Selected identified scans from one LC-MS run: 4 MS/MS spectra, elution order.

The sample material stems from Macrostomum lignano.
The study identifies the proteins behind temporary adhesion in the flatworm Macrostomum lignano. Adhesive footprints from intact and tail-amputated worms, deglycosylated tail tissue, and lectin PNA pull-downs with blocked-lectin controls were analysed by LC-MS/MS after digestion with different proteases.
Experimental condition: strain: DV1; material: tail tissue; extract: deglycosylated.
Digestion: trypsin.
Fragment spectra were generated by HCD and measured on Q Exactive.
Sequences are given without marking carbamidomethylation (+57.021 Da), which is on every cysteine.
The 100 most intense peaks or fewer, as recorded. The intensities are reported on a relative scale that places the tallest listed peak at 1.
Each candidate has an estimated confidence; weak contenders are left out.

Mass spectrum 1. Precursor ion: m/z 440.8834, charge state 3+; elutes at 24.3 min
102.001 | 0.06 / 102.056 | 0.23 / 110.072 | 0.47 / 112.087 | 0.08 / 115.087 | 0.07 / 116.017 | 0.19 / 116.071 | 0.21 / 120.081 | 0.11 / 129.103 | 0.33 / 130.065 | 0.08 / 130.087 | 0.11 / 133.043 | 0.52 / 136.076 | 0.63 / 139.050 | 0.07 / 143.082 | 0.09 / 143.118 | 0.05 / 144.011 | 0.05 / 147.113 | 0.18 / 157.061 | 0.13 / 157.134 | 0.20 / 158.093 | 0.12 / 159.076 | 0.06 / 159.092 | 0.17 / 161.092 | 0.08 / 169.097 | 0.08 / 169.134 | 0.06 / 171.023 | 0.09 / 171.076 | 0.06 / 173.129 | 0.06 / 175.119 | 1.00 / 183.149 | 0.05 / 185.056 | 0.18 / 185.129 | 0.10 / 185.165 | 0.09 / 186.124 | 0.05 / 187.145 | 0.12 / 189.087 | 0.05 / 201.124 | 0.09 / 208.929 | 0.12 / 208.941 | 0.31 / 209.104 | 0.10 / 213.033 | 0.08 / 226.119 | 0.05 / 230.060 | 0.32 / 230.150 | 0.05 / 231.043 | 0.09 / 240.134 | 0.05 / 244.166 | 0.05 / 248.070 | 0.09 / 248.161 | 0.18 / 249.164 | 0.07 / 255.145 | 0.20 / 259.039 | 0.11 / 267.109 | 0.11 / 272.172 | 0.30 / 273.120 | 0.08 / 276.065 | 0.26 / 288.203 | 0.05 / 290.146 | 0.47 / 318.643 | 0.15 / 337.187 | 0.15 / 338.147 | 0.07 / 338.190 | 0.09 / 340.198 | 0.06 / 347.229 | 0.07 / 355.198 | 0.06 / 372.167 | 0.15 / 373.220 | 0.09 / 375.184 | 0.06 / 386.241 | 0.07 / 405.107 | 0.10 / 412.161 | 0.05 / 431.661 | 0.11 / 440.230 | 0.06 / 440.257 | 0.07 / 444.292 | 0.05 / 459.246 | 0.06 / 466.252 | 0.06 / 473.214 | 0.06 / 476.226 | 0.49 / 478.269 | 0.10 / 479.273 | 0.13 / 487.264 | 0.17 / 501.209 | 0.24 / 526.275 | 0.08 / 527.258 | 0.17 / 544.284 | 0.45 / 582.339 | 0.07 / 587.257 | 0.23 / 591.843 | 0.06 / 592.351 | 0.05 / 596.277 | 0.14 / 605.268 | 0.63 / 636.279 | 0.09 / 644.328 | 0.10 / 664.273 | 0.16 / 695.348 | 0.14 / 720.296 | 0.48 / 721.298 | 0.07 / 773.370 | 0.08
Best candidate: YAHEYLGNTPR
Assignment confidence: confident, 99%
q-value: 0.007
Fragment assignments:
  102.056 E immonium
  110.072 H immonium
  112.087 R-NH3 immonium
  136.076 Y immonium
  158.093 y1-NH3
  175.119 y1
  255.145 y2-NH3
  272.172 y2
  273.120 int GNT
  338.147 int AHE
  372.167 b3
  373.220 y3
  473.214 a4
  487.264 y4
  501.209 b4
  526.275 y5-H2O
  527.258 y5-NH3
  544.284 y5
  636.279 a5
  664.273 b5

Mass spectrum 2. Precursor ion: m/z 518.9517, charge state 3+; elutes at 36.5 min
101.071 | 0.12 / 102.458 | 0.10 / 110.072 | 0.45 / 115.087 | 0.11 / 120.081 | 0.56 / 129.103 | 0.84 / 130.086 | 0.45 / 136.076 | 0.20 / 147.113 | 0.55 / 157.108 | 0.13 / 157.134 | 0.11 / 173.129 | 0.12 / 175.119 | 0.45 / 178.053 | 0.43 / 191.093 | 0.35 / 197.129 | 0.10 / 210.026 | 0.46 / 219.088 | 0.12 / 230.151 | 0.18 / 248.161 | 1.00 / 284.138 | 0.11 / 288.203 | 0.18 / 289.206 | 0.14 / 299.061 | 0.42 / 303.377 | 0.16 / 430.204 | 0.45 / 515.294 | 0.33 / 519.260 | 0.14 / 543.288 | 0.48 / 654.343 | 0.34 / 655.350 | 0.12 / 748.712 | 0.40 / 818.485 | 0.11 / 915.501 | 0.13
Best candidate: RDGTLPWLRPDTK
Assignment confidence: fairly confident, 90%
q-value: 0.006
Fragment assignments:
  129.103 y1-H2O
  130.086 y1-NH3
  147.113 y1
  230.151 y2-H2O
  248.161 y2
  430.204 b4
  515.294 a5
  543.288 b5
  654.343 b11^2
  915.501 y7

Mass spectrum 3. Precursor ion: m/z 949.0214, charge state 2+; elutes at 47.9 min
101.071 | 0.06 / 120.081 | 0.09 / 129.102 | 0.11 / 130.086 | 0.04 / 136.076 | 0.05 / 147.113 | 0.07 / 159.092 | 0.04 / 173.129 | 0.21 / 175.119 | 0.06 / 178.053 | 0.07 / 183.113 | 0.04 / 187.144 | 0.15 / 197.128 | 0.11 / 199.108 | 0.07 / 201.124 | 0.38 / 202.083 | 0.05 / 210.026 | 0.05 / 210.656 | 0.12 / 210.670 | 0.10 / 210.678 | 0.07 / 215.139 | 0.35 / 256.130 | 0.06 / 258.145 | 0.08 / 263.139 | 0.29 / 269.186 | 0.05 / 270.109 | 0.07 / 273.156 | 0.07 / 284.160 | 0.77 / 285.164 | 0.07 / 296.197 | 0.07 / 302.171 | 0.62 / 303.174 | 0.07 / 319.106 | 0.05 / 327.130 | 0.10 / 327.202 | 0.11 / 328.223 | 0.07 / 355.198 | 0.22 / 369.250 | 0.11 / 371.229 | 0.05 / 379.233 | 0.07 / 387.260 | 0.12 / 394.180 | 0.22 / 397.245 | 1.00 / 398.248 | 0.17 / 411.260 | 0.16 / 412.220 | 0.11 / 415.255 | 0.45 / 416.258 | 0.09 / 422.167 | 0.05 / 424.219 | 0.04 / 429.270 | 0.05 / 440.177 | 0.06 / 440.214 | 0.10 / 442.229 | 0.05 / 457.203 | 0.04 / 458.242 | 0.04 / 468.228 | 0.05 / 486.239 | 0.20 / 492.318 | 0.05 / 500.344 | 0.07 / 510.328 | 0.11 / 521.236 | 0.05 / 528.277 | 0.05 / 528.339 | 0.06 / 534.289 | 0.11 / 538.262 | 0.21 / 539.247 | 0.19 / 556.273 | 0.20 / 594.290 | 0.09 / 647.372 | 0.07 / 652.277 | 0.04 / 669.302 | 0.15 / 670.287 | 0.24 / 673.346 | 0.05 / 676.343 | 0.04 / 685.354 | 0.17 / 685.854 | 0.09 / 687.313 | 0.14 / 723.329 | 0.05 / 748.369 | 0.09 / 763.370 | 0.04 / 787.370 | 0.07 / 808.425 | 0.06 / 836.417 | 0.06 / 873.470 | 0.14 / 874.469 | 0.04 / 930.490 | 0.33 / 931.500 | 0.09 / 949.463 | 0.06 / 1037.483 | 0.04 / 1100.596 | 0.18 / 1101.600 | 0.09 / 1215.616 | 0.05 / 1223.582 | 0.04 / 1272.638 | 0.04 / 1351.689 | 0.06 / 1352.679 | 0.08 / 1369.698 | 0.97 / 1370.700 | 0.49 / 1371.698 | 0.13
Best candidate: TVTLIPGDGIGPEISNSVK
Assignment confidence: confident, 99%
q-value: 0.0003
Fragment assignments:
  129.102 y1-H2O
  130.086 y1-NH3
  147.113 y1
  173.129 a2
  183.113 b2-H2O
  187.144 int TL-CO
  197.128 int TL-H2O
  201.124 b2
  202.083 int SN
  215.139 int TL
  270.109 int PGD
  284.160 b3-H2O
  285.164 b3-H2O+i
  302.171 b3
  303.174 b3+i
  327.130 int PGDG
  328.223 int TLI
  387.260 a4
  397.245 b4-H2O
  398.248 b4-H2O+i
  415.255 b4
  416.258 b4+i
  440.214 int PGDGI
  500.344 a5
  510.328 b5-H2O
  528.339 b5
  534.289 y5
  647.372 y6
  676.343 y14-H2O^2
  685.354 y14^2
  685.854 y14^2+i
  873.470 y8
  874.469 y8+i
  930.490 y9
  931.500 y9+i
  1100.596 y11
  1101.600 y11+i
  1215.616 y12
  1272.638 y13
  1351.689 y14-H2O
  1352.679 y14-NH3
  1369.698 y14
  1370.700 y14+i
  1371.698 y14+2i

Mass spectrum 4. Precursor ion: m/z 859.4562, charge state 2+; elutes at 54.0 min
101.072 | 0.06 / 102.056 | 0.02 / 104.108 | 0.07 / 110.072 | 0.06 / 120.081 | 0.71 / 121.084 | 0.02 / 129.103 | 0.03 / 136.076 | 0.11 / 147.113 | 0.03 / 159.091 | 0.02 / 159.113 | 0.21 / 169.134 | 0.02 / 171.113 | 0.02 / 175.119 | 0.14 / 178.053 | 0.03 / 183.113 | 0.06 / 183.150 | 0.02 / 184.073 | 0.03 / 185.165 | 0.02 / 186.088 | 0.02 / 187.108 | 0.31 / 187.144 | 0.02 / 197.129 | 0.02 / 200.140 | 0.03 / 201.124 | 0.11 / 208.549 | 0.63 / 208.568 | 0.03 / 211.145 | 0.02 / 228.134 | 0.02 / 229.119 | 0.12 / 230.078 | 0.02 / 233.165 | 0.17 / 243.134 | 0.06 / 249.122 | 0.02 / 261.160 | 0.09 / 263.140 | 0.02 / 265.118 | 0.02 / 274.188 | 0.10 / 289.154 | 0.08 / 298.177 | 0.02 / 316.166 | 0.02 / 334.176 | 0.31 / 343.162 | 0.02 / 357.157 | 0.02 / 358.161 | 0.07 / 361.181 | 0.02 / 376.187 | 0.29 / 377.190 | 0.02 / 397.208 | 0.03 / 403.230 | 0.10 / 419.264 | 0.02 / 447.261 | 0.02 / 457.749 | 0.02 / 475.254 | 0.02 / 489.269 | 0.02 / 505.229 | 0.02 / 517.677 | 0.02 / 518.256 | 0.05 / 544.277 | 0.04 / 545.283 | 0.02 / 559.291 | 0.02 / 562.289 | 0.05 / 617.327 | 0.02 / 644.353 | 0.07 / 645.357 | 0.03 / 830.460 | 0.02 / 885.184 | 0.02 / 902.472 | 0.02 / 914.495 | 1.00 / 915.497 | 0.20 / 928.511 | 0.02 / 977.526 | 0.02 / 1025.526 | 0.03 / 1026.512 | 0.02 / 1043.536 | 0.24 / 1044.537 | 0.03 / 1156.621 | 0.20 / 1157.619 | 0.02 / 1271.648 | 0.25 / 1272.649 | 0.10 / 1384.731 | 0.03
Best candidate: SVFIDLEPTVVDEVR
Assignment confidence: confident, 99%
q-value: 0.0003
Fragment assignments:
  102.056 E immonium
  120.081 F immonium
  121.084 F immonium+i
  159.113 a2
  175.119 y1
  183.113 int TV-H2O
  187.108 b2
  201.124 int TV
  229.119 int ID
  233.165 int FI-CO
  243.134 int LE
  261.160 int FI
  274.188 y2
  298.177 int PTV
  316.166 b3-H2O
  334.176 b3
  358.161 int DLE
  376.187 int FID
  377.190 int FID+i
  403.230 y3
  419.264 a4
  447.261 b4
  457.749 y8^2
  475.254 int VFID
  489.269 int FIDL
  518.256 y4
  544.277 b5-H2O
  545.283 b5-H2O+i
  562.289 b5
  617.327 y5
  914.495 y8
  915.497 y8+i
  1025.526 y9-H2O
  1026.512 y9-NH3
  1043.536 y9
  1044.537 y9+i
  1156.621 y10
  1157.619 y10+i
  1271.648 y11
  1272.649 y11+i
  1384.731 y12